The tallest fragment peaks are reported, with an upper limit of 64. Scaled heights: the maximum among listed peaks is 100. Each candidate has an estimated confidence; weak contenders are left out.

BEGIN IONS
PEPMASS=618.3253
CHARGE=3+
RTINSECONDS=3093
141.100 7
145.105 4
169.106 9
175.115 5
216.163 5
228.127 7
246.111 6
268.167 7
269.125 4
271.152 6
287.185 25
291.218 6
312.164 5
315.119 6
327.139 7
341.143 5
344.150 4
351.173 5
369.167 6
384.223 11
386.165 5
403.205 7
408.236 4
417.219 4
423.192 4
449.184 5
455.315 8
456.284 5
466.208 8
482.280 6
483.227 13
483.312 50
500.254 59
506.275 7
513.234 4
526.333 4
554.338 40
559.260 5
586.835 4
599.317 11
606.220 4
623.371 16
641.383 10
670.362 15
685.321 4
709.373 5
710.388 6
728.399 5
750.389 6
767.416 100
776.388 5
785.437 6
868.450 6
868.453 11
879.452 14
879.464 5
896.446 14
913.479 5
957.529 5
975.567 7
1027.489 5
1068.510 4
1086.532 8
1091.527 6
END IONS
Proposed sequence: [iTRAQ4plex]-AAPVASSGTAEPAVPGNGR, probability 99%
Mods: an iTRAQ 4-plex tag on the N-terminus
Theoretical neutral mass: 1851.9561 Da
Precursor mass error: -1.1 ppm
Share of listed intensity explained: 62%
From protein: Dihydrolipoamide acetyltransferase component of pyruvate dehydrogenase complex (DN052_11580, A0A2W1K2N6)
Protein positions: 280-298
Taxon: Acidithiobacillus ferrooxidans
Stretches of unproven order: A1-A2, P3-V4, T9-A10, G16-R19
Assignments: 767.416 (y8), 500.254 (y5), 483.312 (b4), 554.338 (b5), 287.185 (b2), 623.371 (b6-18), 670.362 (y7), 896.446 (y9), 483.227 (y5-17), 599.317 (y6), 868.453 (b9-18), 641.383 (b6), 268.167 (int(APV)), 403.205 (y4), 710.388 (b7-18), 785.437 (b8), 750.389 (y8-17), 728.399 (b7), 957.529 (b10), 269.125 (int(PGN))

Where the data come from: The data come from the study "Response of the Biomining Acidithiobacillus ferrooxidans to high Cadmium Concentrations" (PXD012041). The material is from Acidithiobacillus ferrooxidans ATCC 53993. Sample conditions: strain: ATCC 53993; material: cells; itraq mix: control (114), adapted to 100 mM CdSO4 (115), 60 min shock in 75 mM CdSO4 (116). Proteins were subjected to digestion with trypsin. Acquisition was done on TripleTOF 5600.